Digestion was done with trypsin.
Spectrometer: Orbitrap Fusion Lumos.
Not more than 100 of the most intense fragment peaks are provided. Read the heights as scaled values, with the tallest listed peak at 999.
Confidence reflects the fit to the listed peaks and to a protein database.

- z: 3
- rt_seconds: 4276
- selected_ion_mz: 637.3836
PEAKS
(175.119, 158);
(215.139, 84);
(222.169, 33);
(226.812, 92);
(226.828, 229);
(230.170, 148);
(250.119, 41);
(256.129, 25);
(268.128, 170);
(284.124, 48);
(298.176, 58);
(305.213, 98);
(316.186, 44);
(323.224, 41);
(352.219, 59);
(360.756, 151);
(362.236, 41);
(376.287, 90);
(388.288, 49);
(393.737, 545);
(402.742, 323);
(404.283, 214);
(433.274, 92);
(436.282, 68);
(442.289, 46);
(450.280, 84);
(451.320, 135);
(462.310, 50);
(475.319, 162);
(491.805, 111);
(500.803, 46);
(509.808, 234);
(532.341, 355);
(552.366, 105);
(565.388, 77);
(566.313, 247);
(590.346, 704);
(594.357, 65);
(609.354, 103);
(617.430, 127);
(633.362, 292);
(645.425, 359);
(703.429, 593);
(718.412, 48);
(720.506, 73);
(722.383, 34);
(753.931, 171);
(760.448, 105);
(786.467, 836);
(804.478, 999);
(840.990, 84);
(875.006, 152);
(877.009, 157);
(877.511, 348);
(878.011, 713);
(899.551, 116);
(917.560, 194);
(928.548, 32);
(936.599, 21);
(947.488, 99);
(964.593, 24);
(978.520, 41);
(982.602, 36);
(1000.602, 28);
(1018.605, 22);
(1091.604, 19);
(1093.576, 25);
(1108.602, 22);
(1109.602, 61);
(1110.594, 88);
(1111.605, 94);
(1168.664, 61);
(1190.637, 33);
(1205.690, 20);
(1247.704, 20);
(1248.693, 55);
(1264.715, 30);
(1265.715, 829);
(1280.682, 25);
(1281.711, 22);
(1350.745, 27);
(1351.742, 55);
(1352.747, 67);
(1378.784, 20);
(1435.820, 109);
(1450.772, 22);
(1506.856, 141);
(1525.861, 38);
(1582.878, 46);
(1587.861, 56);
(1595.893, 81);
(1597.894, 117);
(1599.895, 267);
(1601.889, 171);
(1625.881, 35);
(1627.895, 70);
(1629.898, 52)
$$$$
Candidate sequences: {"[+304.2071]-VAGIPGEFDK[+304.2071]LR": "99%"}
Modified residues: a TMTpro tag on the N-terminus and a TMTpro tag on K10 | Explained intensity: 28% | Cleavages seen: 8 of 11 | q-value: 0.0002 | Residues the ladder does not order: G6-E7, F8-D9, K10-L11
Peak labels:
- y1, 175.12
- internal PGE, 284.12
- intact tag, 305.21
- y3^2, 360.76
- a1, 376.29
- b1, 404.28
- b2, 475.32
- y5^2, 491.81
- b3, 532.34
- a4, 617.43
- y8^2, 633.36
- b4, 645.43
- y10^2, 718.41
- y3, 720.51
- y11^2, 753.93
- b7, 928.55
- y5-H2O, 964.59
- internal PGEFDK[+304.2071], 978.52
- y5, 982.60
- y7, 1168.66
- b9, 1190.64
- y8-H2O, 1247.70
- y8-NH3, 1248.69
- y8, 1265.72
- y10, 1435.82
- y11, 1506.86